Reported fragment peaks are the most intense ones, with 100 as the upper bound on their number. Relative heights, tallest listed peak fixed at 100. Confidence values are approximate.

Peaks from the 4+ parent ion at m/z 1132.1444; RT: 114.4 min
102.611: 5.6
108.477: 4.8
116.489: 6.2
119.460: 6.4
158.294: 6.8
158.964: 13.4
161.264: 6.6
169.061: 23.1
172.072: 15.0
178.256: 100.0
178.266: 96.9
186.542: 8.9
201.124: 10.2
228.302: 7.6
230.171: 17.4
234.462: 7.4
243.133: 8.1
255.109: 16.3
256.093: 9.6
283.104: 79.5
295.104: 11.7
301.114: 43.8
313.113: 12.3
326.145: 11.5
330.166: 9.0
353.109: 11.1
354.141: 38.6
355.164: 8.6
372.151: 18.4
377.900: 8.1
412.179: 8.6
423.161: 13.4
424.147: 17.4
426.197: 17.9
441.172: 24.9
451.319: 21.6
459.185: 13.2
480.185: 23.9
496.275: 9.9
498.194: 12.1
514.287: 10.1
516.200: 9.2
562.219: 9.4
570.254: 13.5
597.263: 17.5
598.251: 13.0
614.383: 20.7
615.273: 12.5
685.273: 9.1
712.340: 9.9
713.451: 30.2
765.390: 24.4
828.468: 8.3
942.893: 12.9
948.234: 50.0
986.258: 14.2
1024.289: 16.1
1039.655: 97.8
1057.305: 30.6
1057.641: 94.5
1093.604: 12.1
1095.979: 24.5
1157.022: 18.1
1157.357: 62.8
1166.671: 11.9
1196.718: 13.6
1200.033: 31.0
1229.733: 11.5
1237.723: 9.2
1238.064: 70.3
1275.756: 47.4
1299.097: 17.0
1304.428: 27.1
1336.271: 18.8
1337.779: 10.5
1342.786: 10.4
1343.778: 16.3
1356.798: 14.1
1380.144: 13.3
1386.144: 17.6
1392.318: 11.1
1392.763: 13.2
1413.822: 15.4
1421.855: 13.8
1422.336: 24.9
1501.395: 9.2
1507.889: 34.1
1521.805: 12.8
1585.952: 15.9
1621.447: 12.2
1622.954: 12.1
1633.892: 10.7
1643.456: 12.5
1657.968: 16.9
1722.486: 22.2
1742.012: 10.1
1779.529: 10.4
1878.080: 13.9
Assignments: 451.319 y1 | 614.383 y2 | 713.451 y3 | 828.468 y4 | 1166.671 y7 | 1039.655 y12²⁺ | 1421.855 y19²⁺ | 948.234 y19³⁺ | 1057.305 y22³⁺ | 1157.022 y25³⁺ | 1200.033 y26³⁺ | 1237.723 y27³⁺ | 1304.428 y29³⁺ | 301.114 b3 | 372.151 b4 | 459.185 b5 | 516.200 b6 | 615.273 b7 | 169.061 b2-H2O | 283.104 b3-H2O | 354.141 b4-H2O | 441.172 b5-H2O | 498.194 b6-H2O | 597.263 b7-H2O | 598.251 b7-NH3 | 685.273 b8-NH3 | 330.166 LDT internal | 1057.641 y22³⁺ M+1 | 1157.357 y25³⁺ M+1
Proposed peptides: {"EGNASGVSLLEALDTILPPTRPTDK[TMTpro]PLRLPLQDVYK[TMTpro]": 0.90}
Mods: a TMTpro tag on K25 and a TMTpro tag on K36
Molecular formula: C191[13C]14H340N48[15N]4O61
Calculated monoisotopic mass: 4524.5453 Da
Precursor error: +0.7 ppm
Bonds covered: 16 of 35
Source protein: Elongation factor 1-alpha 2 (Eef1a2, P62631)
Residues: 220-255
Taxon: Mus musculus

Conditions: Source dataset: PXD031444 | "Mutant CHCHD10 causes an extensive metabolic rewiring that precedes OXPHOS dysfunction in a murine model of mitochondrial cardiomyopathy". Organism(s): Mus musculus. Experimental condition: material: heart. The protein sample was treated with trypsin for digestion. Spectra from Orbitrap Fusion Lumos, fragmentation method HCD.